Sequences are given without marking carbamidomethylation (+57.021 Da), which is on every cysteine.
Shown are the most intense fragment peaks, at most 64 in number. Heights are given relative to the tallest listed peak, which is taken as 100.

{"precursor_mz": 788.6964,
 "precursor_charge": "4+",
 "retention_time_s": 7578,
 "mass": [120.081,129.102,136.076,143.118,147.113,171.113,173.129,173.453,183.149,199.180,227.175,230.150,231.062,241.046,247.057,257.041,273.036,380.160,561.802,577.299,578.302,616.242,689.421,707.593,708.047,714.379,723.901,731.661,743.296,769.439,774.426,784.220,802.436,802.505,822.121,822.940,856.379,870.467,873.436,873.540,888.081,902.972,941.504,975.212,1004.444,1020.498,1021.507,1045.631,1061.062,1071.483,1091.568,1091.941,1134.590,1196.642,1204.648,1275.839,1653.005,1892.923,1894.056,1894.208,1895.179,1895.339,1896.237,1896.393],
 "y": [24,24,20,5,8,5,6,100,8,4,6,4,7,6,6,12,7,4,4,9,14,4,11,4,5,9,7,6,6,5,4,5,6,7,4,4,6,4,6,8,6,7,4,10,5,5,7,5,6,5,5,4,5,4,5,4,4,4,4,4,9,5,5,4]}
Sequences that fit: {"TKPHVNIGTIGHVDHGKTTLTAAISAVLATK": "possible, 60%"}
Peak assignments:
m/z 147.113: y1
m/z 689.421: y7
m/z 802.505: y8
m/z 873.540: y9
m/z 1045.631: y11
m/z 230.150: b2
m/z 129.102: y1-H2O

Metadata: Species in the dataset: Sulfurospirillum multivorans and Sulfurospirillum cavolei NBRC 109482. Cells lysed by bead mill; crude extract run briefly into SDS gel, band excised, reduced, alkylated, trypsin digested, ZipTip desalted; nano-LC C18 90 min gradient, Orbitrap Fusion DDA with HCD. Sample conditions: material: cells; extract: crude extract, short SDS gel cleanup. The protease here was trypsin. Data were collected with HCD fragmentation on Orbitrap Fusion.